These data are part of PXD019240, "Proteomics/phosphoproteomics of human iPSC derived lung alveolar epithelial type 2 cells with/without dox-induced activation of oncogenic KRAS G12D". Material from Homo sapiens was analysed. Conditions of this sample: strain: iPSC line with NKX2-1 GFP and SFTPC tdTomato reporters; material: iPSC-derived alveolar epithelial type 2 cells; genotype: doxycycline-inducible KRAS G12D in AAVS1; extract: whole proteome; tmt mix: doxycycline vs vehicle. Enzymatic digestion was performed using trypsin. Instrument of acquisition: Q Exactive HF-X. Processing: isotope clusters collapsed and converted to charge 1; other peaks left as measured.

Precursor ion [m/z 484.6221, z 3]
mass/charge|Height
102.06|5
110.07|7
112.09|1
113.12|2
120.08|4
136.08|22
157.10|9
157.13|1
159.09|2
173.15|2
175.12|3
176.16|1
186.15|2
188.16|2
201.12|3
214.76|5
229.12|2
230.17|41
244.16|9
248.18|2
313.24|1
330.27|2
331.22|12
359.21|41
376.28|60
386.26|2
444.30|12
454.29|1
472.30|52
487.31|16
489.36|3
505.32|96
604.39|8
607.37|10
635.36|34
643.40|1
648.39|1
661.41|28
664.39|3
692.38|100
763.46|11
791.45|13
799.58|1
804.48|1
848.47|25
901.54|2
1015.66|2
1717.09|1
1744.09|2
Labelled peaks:
y1 +K(tmt) 376.28
y2 +E 505.32
y3 +V 604.39
y4 +G 661.41
b1 +(tmt)-E 359.21
b2 +L 472.30
b3 +Y 635.36
b4 +G 692.38
b5 +V 791.45
b6 +G 848.47
y2-H2O 487.31
y2-H2O²⁺ 244.16
y4-H2O 643.40
b2-H2O 454.29
a1 331.22
a2 444.30
a3 607.37
a4 664.39
a5 763.46
internal GV 157.10
internal VE-CO 201.12
internal VE 229.12
Imm-E 102.06
Imm-Y 136.08
cleaved tag 230.17
Possible peptides:
1. (tmt)-ELYGVGVEK(tmt) [very strong]
Modified residues: a TMT 6/10/11-plex tag on the N-terminus and a TMT 6/10/11-plex tag on K9
Formula: C61[13C]8H112N12[15N]2O19
Calculated mass: 1450.8437 Da
Mass error: +0.5 ppm
Protein match: Replication factor C subunit 3 (RFC3, P40938)
Location: 58-66
Organism: Homo sapiens
Measured neutral mass: 1450.844 Da
Stretches of unproven order: none